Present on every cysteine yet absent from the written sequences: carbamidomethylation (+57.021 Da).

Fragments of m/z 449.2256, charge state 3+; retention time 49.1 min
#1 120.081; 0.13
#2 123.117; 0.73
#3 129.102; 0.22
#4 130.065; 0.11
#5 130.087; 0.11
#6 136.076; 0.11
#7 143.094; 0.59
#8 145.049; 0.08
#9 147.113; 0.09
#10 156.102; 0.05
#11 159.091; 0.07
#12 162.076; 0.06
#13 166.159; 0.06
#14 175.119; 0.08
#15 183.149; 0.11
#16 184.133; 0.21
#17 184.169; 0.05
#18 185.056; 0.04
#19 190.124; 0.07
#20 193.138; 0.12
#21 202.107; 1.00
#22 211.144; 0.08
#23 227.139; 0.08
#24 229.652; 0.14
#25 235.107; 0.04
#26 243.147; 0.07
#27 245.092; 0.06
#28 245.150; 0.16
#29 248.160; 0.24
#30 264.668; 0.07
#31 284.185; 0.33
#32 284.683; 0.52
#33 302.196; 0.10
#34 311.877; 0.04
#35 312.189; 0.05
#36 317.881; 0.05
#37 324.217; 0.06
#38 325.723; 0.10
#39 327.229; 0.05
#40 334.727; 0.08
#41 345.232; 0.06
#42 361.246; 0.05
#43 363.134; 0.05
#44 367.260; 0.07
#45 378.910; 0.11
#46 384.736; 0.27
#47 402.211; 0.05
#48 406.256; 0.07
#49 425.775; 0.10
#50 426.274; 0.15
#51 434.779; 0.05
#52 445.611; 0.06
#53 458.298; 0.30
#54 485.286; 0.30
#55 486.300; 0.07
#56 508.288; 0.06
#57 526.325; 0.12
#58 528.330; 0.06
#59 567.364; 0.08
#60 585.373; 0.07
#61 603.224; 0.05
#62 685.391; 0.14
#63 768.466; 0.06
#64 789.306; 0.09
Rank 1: DDDKEWVPITK [good, 90%]
Mass error: -0.9 ppm
Intensity explained: 15%
Taxon: Ectocarpus siliculosus
Precursor neutral mass: 1344.655 Da
Explained peaks: 147.113 is y1 | 248.160 is y2 | 361.246 is y3 | 458.298 is y4 | 229.652 is y4 2+ | 603.224 is b5 | 789.306 is b6 | 129.102 is y1-H2O | 130.087 is y1-NH3 | 159.091 is W immonium

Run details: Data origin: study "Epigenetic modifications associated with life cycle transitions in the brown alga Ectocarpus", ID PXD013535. The specimen is from Ectocarpus siliculosus. Conditions of this sample: strain: Ec32; material: histones from isolated nuclei; extract: acid-extracted histones, SDS-PAGE gel band, protease digest. The peptides come from proteins digested with trypsin. Fragmentation was carried out by HCD, with Q Exactive HF-X as the instrument.